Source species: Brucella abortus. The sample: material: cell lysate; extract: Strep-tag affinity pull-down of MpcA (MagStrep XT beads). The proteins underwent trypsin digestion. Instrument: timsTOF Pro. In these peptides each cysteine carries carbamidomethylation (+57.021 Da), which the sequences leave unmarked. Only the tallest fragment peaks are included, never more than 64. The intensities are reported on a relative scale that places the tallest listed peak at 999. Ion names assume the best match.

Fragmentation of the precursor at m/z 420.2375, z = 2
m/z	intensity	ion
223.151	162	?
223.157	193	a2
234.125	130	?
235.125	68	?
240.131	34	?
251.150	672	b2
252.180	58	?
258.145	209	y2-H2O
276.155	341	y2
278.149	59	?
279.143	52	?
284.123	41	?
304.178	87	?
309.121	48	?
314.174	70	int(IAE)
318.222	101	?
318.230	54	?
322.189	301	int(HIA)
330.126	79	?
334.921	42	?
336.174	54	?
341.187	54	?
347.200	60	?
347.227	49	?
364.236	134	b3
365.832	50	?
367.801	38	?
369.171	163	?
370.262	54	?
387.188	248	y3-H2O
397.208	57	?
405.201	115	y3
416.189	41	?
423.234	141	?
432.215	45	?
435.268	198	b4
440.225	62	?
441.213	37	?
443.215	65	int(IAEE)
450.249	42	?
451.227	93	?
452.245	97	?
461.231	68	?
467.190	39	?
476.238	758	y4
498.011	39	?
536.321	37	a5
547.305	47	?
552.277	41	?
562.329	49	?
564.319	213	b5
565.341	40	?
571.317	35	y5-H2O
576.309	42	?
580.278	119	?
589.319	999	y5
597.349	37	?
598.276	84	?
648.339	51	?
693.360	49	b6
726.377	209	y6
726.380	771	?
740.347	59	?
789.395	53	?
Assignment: LHIAEEK
How sure: very strong, 99%
Alternatives: -
PTMs: none
Molecular formula: C37H62N10O12
Mass error: +6.6 ppm
Explained intensity: 57%
Backbone bonds with an ion: 6 of 6
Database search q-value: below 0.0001
Protein's organism: Brucella abortus
Neutral mass: 838.460 Da